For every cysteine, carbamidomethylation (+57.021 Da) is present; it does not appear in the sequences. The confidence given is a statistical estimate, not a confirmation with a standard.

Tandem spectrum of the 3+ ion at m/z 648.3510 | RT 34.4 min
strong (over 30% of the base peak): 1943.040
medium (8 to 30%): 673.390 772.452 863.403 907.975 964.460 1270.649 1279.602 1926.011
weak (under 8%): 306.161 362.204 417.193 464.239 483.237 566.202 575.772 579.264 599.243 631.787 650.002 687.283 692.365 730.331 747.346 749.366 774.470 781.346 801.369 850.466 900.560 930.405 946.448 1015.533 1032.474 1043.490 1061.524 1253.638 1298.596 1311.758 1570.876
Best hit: KDEEDLAELKVPTISGAK
Est. probability: 99%
Molecular formula: C84H143N21O31 | Precursor error: +2.7 ppm | Cleavages seen: 10 of 17 | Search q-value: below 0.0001
Explained peaks:
362.204	y4+
673.390	y7+
772.452	y8+
900.560	y9+
1570.876	y15+
850.466	y16++
907.975	y17++
730.331	b6+
801.369	b7+
930.405	b8+
1043.490	b9+
1270.649	b11+
1253.638	b11-NH3+
1943.040	precursor+

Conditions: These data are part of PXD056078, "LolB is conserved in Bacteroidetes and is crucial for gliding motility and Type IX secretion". Taxon: Flavobacterium johnsoniae. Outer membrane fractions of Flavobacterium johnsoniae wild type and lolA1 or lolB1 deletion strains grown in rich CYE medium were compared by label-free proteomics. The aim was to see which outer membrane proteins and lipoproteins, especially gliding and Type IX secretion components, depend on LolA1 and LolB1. Proteolysis: trypsin. The mass spectrometer was timsTOF Pro.